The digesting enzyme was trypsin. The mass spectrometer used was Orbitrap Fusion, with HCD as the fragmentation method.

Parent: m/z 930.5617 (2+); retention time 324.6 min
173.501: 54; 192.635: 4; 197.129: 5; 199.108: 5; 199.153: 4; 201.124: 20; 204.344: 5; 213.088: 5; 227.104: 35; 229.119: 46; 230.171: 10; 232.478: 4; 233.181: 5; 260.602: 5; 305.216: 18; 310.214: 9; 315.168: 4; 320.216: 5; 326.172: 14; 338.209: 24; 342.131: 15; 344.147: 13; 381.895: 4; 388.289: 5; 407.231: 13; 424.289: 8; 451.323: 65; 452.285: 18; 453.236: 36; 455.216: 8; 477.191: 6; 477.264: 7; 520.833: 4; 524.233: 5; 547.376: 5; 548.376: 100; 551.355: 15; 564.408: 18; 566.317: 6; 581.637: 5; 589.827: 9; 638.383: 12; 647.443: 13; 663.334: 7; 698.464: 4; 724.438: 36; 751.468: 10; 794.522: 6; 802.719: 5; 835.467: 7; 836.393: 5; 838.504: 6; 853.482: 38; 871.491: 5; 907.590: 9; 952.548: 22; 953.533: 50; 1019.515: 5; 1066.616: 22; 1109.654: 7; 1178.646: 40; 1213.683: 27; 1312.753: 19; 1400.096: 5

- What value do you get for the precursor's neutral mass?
  1859.109 Da; that is (m/z − 1.00728) times 2.

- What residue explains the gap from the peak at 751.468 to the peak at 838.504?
  The residue matching the gap of 87.036 is serine (S), residue mass 87.032.

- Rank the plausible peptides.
  #1 (tmtpro)-FVSISDLFVPK(tmtpro) | 0.99

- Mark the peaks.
  305.216: tag ion
424.289: a1
451.323: y1
452.285: b1
548.376: y2
551.355: b2
638.383: b3
647.443: y3
751.468: b4
794.522: y4
838.504: b5
907.590: y5
953.533: b6
1066.616: b7
1109.654: y7
1213.683: b8
1312.753: b9

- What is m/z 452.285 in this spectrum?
  The peak at m/z 452.285 comes from b1, that is, the first residue (F), charge 1+.

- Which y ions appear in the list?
  y1, y2, y3, y4, y5 and y7.